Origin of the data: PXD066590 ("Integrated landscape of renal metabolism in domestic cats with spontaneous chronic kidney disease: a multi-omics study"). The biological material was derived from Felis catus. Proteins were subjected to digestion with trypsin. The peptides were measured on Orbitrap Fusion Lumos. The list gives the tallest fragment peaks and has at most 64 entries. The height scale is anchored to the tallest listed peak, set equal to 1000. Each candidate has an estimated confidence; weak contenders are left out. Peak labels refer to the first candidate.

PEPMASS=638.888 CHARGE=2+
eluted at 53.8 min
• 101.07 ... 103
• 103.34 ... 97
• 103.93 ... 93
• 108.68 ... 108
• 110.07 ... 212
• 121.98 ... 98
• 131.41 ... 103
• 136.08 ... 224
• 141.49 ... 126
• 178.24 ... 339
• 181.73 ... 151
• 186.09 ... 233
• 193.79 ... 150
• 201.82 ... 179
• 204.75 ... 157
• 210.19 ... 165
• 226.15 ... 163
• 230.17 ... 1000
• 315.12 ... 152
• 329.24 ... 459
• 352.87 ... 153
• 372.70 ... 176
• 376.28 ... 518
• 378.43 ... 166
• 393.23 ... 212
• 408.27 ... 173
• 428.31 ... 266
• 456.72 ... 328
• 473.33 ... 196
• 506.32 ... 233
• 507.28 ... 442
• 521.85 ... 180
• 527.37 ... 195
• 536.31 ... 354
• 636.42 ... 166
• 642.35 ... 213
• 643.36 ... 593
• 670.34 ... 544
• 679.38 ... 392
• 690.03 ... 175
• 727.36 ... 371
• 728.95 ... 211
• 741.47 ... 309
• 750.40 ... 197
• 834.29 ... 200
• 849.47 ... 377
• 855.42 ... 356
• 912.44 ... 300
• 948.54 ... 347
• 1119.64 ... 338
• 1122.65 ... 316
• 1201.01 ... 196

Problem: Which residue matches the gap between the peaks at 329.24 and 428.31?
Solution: It works out to 99.07, which fits valine (V) (residue mass 99.07).

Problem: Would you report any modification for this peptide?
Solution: Yes, report a TMT 6/10/11-plex tag on the N-terminus, carbamidomethylation on C6 and a TMT 6/10/11-plex tag on K7.

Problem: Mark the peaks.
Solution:
mz,ion
376.28,y1 +K(+229.16)
536.31,y2 +C(+57.02)
750.40,y4 +VD
849.47,y5 +V
948.54,y6 +V
329.24,b1 +(+229.16)-V
428.31,b2 +V
527.37,b3 +V
741.47,b5 +VD
230.17,tag ion

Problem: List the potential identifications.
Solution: (+229.16)-VVVVDC(+57.02)K(+229.16)
How sure: almost certain, 99%

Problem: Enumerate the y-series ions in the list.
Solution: y1, y2, y4, y5 and y6.

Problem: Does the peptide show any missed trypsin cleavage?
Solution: Missed sites: 0.

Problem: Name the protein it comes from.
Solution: Mitochondrial import inner membrane translocase subunit TIM50 (A0ABI8AIN2), residues 48 to 54.